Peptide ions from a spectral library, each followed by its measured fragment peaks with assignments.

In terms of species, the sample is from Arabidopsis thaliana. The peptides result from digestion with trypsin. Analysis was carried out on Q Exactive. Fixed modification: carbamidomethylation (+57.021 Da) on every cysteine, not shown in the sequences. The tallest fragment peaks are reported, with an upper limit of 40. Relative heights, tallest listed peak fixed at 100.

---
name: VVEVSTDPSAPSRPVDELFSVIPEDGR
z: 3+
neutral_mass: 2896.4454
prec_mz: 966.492
mzs: [328.187, 427.258, 573.256, 686.347, 785.417, 872.449, 907.454, 956.996, 992.515, 1019.519, 1036.026, 1075.551, 1084.558, 1132.593, 1142.072, 1149.589, 1192.596, 1210.581, 1218.101, 1224.528, 1227.116, 1236.111, 1261.647, 1285.646, 1296.662, 1341.163, 1350.174, 1365.674, 1376.676, 1438.690, 1452.723, 1481.725, 1567.834, 1572.798, 1595.844, 1681.838, 1821.960, 1895.964, 1936.973, 2240.064]
intensities: [5, 1, 5, 3, 2, 4, 4, 11, 2, 4, 4, 5, 100, 2, 11, 1, 13, 2, 3, 2, 2, 38, 8, 16, 1, 4, 20, 1, 1, 1, 1, 1, 1, 4, 2, 1, 1, 2, 11, 3]
ion: ["b3", "b4", null, "y6", "y7", "y8", null, "y17++", "y18++", "y9", "y19++", "y20-H2O++", "y20++", null, "y21++", null, "y22++", null, null, null, "y23-H2O++", "y23++", "y11", "y24++", null, "y25-H2O++", "y25++", null, "y12", null, null, null, null, "y14", null, null, null, "y17-NH3", null, null]
Match probability: 99%

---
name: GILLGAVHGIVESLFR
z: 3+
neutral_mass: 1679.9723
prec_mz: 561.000
mzs: [450.282, 478.283, 522.305, 529.291, 535.295, 578.825, 591.355, 614.355, 642.860, 651.347, 699.400, 750.415, 755.940, 863.503, 920.525, 1057.584]
intensities: [4, 5, 10, 60, 7, 9, 3, 5, 59, 12, 50, 26, 42, 18, 100, 62]
ion: [null, null, "y4", "y9++", null, "y10++", null, "y11++", "y12++", "y5", "y13++", "y6", "y14++", "y7", "y8", "y9"]
Match probability: 99%